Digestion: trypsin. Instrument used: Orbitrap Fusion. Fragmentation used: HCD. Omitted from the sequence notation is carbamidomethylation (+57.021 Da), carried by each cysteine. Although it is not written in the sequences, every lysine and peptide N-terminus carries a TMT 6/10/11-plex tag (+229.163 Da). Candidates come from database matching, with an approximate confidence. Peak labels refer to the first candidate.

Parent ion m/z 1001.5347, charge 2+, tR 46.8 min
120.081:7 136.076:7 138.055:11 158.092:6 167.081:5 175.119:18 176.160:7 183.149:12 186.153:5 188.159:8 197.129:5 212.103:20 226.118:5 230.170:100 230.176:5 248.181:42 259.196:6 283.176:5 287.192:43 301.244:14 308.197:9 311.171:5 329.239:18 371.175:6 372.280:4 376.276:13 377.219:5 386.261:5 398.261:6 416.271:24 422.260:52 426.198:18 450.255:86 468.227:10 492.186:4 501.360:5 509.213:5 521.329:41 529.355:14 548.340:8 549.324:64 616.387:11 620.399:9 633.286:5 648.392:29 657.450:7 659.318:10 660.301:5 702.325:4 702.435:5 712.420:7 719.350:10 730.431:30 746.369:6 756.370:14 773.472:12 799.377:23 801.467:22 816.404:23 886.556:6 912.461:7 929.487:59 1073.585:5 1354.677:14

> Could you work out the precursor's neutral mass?
Using (m/z − 1.00728) × 2, the mass is 2001.055 Da.

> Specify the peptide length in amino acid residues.
16 amino acid residues.

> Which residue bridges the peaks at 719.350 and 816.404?
The residue matching the gap of 97.054 is proline (P), residue mass 97.053.

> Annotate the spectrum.
whole tag at 230.170 | b2 at 450.255 | b3 at 549.324 | y8 at 929.487 | a2 at 422.260 | b1 at 287.192 | a3 at 521.329 | b4 at 648.392 | y7 at 816.404 | y7-NH3 at 799.377 | int PN at 212.103 | y1 at 175.119 | int PNVD at 426.198 | y12 at 1354.677 | int PPLC at 468.227 | y6 at 719.350 | int LPP at 308.197 | a4 at 620.399 | y8-NH3 at 912.461 | Y immonium at 136.076 | y1-NH3 at 158.092 | int PLC at 371.175 | a1 at 259.196 | b8 at 1073.585 | y4 at 509.213 | int VP at 197.129 | int VPN at 311.171 | y4-NH3 at 492.186 | y6-NH3 at 702.325

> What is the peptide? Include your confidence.
GYVVPNVDLPPLCSSR (prob. 0.99)

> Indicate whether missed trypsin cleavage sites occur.
Zero missed sites.

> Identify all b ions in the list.
b1, b2, b3, b4 and b8.